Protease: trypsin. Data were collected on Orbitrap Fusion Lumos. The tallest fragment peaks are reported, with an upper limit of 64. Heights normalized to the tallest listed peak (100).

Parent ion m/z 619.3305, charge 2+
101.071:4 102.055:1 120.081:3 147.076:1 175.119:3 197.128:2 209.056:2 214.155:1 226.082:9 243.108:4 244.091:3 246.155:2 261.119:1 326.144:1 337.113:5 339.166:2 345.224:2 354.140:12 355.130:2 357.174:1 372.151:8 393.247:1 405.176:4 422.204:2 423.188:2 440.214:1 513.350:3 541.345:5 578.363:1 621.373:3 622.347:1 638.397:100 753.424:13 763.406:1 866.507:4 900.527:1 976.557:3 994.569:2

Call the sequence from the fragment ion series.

The precursor is at m/z 619.3305, its charge is 2+, and its neutral mass is 1236.646 Da.

y series, read from the C-terminus, beginning at water plus a proton (19.018):
y1 175.119: +156.101 = R
y2 246.155: +71.036 = A
y3 345.224: +99.069 = V
y5 541.345: +196.121 = tentatively P + V, order unknown
y6 638.397: +97.052 = P
y7 753.424: +115.027 = D
y8 866.507: +113.083 = L/I
y9 994.569: +128.062 = Q
From: last y ion; to: whole peptide (MH+); difference: 243.08 = tentatively D + Q, or E + N, or G + W, order unknown

Beginning at a proton (1.007), read the b ions from the N-terminus:
b2 244.091: +243.084 = tentatively D + Q, or E + N, or G + W, order unknown
b3 372.151: +128.060 = Q

Combined: [243.084]QLDP[196.121]VAR. These steps give only the mass of each gap. Each L may be isoleucine.

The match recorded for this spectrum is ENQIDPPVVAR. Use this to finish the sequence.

243.084 Da is EN, whose residues add up to 243.086.
196.121 Da is PV, whose residues add up to 196.121.
The whole peptide comes to 1236.646 Da, against 1236.646 measured.

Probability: 0.99
Matched peaks: {"101.07": "imm(Q)", "102.06": "a1+", "175.12": "y1+", "197.13": "PV internal", "226.08": "b2-H2O+", "243.11": "NQ internal", "244.09": "b2+", "246.16": "y2+", "345.22": "y3+", "354.14": "b3-H2O+", "357.17": "QID internal", "372.15": "b3+", "393.25": "PPVV internal", "541.35": "y5+", "621.37": "y6-NH3+", "638.40": "y6+", "753.42": "y7+", "866.51": "y8+", "976.56": "y9-H2O+", "994.57": "y9+"}